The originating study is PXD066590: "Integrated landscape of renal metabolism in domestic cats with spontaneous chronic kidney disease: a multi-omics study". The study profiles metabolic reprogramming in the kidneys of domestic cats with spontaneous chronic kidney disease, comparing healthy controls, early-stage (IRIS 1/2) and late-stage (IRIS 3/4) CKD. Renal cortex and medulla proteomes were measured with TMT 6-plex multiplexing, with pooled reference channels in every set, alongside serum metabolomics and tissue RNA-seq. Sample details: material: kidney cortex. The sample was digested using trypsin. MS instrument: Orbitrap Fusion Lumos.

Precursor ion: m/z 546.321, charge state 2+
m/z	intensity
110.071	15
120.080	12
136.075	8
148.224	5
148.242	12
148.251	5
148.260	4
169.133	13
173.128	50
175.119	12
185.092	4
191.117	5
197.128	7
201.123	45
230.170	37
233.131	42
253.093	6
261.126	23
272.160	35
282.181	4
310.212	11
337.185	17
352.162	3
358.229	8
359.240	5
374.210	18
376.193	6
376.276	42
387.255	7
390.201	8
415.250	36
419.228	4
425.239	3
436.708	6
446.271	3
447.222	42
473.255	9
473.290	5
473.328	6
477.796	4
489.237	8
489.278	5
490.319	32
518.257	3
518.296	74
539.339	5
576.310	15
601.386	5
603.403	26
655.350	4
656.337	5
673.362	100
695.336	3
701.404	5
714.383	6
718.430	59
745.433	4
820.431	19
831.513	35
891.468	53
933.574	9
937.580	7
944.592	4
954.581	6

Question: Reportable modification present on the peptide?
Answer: Yes, the peptide has oxidation on M1 and a TMT 6/10/11-plex tag on K7.

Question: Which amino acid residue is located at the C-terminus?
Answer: Residue: lysine (K).

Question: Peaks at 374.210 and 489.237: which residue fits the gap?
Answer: Observed 115.027, residue mass 115.027, matched to aspartate (D).

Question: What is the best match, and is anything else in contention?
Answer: M[Oxidation]LLDLNK[TMT6plex], very strong

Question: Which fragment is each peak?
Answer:
y4	718.430
a2	233.131
y1	376.276
intact tag	230.170
y5	831.513
y2	490.319
y3	603.403
b2	261.126
b3	374.210
b3-CH4SO	310.212
b4	489.237
b2-CH4SO	197.128
y4-NH3	701.404
y2-NH3	473.290
y6	944.592
b4-CH4SO	425.239

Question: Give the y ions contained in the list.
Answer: y1, y2, y3, y4, y5 and y6.